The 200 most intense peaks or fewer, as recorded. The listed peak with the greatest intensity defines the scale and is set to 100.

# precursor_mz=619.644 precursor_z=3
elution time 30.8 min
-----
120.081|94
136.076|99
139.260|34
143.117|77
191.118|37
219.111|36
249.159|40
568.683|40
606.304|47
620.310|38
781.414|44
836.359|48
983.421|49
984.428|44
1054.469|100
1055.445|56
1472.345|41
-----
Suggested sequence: VAYIATAIAFDDGMKDR
How sure: good
Modified residues: none | Formula: C82H129N21O26S | Theoretical neutral mass: 1855.9138 Da | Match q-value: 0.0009 | Protein's organism: Eubacterium maltosivorans | Neutral mass: 1855.910 Da
Annotation: immonium F at 120.081, immonium Y at 136.076, a(2) at 143.117, internal-AF-CO at 191.118, internal-AF at 219.111, y(5) at 606.304, y(7) at 836.359, y(8) at 983.421, y(8) isotope at 984.428, y(9) at 1054.469

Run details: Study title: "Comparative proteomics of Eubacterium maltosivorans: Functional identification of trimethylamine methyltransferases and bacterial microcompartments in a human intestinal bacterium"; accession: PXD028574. Sample species: Eubacterium maltosivorans. Eubacterium maltosivorans, a human gut bacterium, was grown on different quaternary amines (carnitine, choline, betaine) and a further condition to identify proteins such as trimethylamine methyltransferases and bacterial microcompartment proteins involved in their degradation. Each condition was done in two biological replicates and analysed by shotgun proteomics. Recorded for this sample: material: cells; medium: basal medium with 2.5 g/L peptone and 2.5 g/L yeast extract; time: late exponential phase. Digested with trypsin. The spectra come from Orbitrap Exploris 480, and fragmentation was by HCD.